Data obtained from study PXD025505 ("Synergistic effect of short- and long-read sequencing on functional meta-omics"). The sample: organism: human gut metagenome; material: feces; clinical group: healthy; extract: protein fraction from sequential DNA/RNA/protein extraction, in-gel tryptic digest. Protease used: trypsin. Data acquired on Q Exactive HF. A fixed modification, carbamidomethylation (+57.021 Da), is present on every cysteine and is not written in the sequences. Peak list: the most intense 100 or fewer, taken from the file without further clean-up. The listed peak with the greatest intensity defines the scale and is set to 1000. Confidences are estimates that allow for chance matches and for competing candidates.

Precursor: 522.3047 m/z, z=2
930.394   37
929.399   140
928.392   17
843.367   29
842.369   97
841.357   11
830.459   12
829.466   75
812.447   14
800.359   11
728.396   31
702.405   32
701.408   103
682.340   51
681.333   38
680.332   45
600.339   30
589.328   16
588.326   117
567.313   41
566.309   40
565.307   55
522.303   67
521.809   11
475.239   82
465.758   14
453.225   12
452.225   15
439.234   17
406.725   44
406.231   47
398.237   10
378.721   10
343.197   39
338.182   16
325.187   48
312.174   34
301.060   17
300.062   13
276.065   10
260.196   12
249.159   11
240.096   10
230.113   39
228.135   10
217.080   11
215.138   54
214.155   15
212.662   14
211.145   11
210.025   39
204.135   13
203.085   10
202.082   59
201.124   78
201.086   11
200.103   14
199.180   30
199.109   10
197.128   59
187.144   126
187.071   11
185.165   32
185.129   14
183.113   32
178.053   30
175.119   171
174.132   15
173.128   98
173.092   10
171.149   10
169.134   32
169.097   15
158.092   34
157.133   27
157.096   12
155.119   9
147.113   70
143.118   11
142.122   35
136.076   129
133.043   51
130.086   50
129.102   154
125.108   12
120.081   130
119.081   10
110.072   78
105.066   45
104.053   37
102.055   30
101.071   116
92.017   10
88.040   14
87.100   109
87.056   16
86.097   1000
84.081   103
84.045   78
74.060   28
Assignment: LTQLLYHR
Certainty: 0.99
Elemental formula: C48H78N14O12; Theoretical neutral mass: 1042.5924 Da; Mass error: +2.4 ppm; Intensity explained: 53%; Bond coverage: 7 of 7
Interpreted peaks: 74.06 immonium T; 84.05 immonium Q-NH3; 86.10 immonium L/I; 87.10 immonium L/I M+1; 101.07 immonium Q; 110.07 immonium H; 136.08 immonium Y; 158.09 y1-NH3; 175.12 y1; 187.14 a2; 197.13 b2-H2O; 215.14 b2; 230.11 int(TQ); 312.17 y2; 325.19 b3-H2O; 343.20 b3; 406.73 y6-NH3++; 465.76 y7++; 475.24 y3; 522.30 precursor++; 588.33 y4; 589.33 y4 M+1; 701.41 y5; 812.45 y6-NH3; 829.47 y6